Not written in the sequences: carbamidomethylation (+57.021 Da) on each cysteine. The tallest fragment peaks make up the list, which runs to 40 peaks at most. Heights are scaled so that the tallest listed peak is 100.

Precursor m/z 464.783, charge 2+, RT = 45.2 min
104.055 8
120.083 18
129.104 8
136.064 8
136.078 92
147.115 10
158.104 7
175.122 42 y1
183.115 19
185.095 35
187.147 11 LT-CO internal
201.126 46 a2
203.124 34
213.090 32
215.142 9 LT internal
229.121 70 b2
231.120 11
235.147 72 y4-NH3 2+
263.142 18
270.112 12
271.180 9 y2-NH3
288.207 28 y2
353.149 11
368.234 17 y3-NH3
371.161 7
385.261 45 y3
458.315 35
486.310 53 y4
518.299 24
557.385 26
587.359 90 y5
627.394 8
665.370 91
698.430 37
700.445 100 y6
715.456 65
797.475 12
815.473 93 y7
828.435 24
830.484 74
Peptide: IDLTTPIR - 0.99
Calculated monoisotopic mass: 927.5389 Da
Cleavages seen: 7 of 7
Residues whose order the peaks leave open: none

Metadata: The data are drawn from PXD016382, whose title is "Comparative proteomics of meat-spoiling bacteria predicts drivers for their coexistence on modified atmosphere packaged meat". Recorded for this sample: material: bacterial cells; medium: meat simulation medium; time: exponential growth phase. Digested with trypsin. Instrument: Q Exactive HF-X, HCD.